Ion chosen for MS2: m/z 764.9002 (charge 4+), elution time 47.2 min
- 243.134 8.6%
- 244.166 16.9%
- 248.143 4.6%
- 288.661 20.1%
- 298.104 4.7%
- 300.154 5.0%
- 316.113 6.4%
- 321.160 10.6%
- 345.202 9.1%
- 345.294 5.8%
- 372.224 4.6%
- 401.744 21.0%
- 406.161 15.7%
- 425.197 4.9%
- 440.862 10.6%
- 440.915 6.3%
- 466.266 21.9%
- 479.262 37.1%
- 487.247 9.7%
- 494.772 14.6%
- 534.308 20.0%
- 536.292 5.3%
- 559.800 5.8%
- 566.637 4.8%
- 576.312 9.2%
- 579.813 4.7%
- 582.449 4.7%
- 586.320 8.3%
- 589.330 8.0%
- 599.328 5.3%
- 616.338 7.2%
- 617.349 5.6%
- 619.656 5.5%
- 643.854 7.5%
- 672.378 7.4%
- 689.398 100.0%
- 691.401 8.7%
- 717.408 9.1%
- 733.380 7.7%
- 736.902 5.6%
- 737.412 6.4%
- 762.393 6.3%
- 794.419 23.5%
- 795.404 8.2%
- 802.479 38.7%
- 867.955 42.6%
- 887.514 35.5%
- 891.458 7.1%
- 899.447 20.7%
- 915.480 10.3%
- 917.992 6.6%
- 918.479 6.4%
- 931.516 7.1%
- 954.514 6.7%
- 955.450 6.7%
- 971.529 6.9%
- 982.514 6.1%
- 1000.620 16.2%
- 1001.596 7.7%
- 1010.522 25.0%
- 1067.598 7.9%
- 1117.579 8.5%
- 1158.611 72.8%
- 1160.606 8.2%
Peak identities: 244.166 (y(2)), 372.224 (y(3)), 487.247 (y(4)), 586.320 (y(5)), 733.380 (y(6)), 891.458 (y(8)), 1158.611 (y(11)), 579.813 (y(11)(2+)), 643.854 (y(12)(2+)), 736.902 (y(14)(2+)), 794.419 (y(15)(2+)), 867.955 (y(16)(2+)), 1010.522 (y(19)(2+)), 795.404 (b(7)), 298.104 (internal EGE-18), 300.154 (internal LEG), 316.113 (internal EGE)
Candidate sequences: {"(ac)-M(ox)PGQLPILEGEVFDSVKPGLSAFVDQPK": "90%"}
Mods: acetylation on the N-terminus and oxidation on M1 | Molecular formula: C139H218N32O43S | Monoisotopic mass: 3055.5576 Da | Intensity explained: 30% | Bonds covered: 13 of 27 | Source protein: Nucleoside diphosphate phosphatase ENTPD5 (ENTPD5, O75356)

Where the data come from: Source species: Homo sapiens. Tandem mass spectra were obtained by HCD.